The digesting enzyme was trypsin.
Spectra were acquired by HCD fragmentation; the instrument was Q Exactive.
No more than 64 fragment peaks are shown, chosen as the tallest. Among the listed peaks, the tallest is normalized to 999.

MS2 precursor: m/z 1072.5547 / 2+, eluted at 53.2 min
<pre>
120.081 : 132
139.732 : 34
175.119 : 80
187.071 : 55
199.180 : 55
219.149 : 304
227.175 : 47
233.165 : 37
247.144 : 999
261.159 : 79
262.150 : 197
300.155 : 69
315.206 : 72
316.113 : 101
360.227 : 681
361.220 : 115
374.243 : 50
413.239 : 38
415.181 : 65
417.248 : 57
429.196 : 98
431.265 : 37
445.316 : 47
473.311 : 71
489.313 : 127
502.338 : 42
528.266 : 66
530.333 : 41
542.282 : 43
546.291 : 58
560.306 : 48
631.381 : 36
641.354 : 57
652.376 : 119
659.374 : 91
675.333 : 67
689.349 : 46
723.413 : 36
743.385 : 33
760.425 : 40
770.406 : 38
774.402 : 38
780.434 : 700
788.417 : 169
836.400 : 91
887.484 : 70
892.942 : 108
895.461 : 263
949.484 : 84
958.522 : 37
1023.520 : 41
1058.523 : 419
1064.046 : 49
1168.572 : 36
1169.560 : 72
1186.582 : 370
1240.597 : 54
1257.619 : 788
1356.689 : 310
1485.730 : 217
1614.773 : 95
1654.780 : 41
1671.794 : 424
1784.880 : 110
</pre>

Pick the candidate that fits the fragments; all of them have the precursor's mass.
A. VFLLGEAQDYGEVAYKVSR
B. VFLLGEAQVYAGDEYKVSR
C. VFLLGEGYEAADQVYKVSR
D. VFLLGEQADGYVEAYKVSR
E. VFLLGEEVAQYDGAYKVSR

Result: E, VFLLGEEVAQYDGAYKVSR. Matched b and y fragment ions: 18 for A, 17 for B, 17 for C, 18 for D and 27 for E.

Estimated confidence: 0.99
Marked peaks: 247.14 b2; 1257.62 y11; 780.43 y7; 360.23 b3; 1671.79 y15; 1058.52 y9; 1186.58 y10; 1356.69 y12; 219.15 a2; 895.46 y8; 1485.73 y13; 262.15 y2; 788.42 b7; 120.08 immonium F; 489.31 y4; 652.38 y5; 361.22 y3; 1784.88 y16; 892.94 y16++; 316.11 internal-GEE; 429.20 internal-LGEE; 1614.77 y14; 836.40 y15++; 659.37 b6; 949.48 y17++; 175.12 y1; 261.16 internal-FL; 1169.56 y10-NH3; 473.31 b4; 887.48 b8; 300.16 internal-LGE; 415.18 internal-GEEV; 187.07 internal-GE; 199.18 internal-LL-CO; 1240.60 y11-NH3; 374.24 internal-FLL; 1064.05 precursor-NH3++; 227.18 internal-LL; 445.32 a4; 502.34 a5; 530.33 b5; 1654.78 y15-NH3; 760.43 a7; 413.24 internal-LLGE; 770.41 b7-H2O; 431.27 internal-FLLG; 233.17 internal-FL-CO; 958.52 b9; 723.41 y6; 631.38 a6; 1168.57 y10-H2O